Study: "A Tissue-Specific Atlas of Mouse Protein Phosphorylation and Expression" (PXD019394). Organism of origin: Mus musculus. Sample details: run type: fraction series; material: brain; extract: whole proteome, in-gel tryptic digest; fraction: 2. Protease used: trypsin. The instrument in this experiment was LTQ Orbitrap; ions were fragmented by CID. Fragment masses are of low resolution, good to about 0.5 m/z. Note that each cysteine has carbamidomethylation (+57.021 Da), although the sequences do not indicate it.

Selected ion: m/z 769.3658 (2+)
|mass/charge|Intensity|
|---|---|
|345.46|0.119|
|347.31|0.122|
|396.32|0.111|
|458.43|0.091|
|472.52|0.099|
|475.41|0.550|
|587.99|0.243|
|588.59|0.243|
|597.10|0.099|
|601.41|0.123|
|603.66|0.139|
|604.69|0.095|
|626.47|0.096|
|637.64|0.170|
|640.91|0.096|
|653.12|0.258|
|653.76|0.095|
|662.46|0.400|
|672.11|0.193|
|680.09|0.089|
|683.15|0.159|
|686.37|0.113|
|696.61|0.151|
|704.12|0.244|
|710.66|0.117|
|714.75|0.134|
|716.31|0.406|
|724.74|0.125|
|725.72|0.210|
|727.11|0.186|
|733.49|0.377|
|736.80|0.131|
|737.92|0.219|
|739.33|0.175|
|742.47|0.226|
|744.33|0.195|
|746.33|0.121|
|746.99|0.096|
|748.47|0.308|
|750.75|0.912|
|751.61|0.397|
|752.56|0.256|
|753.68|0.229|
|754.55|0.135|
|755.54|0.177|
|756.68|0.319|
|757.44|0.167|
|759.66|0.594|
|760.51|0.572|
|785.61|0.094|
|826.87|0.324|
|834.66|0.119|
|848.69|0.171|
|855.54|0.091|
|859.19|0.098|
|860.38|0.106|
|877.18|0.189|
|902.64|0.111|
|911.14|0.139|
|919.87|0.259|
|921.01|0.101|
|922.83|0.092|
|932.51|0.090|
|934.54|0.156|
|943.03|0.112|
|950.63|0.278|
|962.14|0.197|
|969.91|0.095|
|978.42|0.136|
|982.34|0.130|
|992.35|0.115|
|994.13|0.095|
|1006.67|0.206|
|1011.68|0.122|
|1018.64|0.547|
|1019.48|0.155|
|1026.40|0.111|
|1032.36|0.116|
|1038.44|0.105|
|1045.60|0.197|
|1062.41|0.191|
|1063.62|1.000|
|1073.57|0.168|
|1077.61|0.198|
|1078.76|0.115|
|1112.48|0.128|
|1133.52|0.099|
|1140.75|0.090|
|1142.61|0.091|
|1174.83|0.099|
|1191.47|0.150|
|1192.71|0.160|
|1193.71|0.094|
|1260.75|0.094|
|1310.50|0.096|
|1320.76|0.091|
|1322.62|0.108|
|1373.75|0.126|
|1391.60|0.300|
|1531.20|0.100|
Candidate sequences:
- DVMEGSAM[Oxidation]LIQEAK (0.99)
Monoisotopic mass: 1536.7164 Da; Error: +0.4 ppm; Explained intensity: 22%; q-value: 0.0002; Protein match: Talin-2 (Tln2, Q71LX4); Observed mass: 1536.717 Da
Identified fragments: [(1063.62, "y10 or b10"), (475.41, "y4 or b4"), (662.46, "y12 2+"), (1391.60, "b13"), (950.63, "b9"), (588.59, "y5"), (1006.67, "y9"), (1045.60, "b10-H2O or y10-H2O"), (848.69, "y7"), (1192.71, "y11"), (1373.75, "b13-H2O"), (601.41, "b6-H2O"), (347.31, "y3"), (597.10, "y11 2+"), (1193.71, "y11 iso1"), (1320.76, "b12"), (932.51, "b9-H2O")]